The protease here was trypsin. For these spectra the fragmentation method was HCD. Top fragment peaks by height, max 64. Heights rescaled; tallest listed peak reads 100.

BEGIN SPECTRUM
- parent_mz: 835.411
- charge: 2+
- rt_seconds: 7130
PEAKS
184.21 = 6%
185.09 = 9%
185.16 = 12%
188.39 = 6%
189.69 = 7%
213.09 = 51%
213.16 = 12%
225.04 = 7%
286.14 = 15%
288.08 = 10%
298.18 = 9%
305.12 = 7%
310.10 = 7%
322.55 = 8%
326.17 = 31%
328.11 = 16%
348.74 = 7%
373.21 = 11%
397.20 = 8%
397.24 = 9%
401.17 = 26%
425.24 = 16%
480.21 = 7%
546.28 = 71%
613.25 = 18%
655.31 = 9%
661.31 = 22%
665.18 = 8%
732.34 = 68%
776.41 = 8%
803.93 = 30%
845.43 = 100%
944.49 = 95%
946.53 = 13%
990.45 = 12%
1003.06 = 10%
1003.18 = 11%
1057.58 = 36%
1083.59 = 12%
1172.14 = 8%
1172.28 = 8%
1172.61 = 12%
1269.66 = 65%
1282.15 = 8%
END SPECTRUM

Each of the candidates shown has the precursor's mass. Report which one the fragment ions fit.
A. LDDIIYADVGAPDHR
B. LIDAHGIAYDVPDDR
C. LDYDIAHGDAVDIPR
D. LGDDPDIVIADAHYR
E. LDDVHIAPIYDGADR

D

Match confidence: high, 99%
Assignments: 845.43 y7; 944.49 y8; 546.28 y4; 732.34 y6; 1269.66 y11; 213.09 int DP; 1057.58 y9; 326.17 int PDI; 401.17 b4; 661.31 y5; 613.25 b6; 425.24 int PDIV; 328.11 int DDP; 286.14 b3; 185.16 int IV-CO; 1172.61 y10; 213.16 int IV; 288.08 int GDD; 185.09 int DP-CO; 480.21 b5-H2O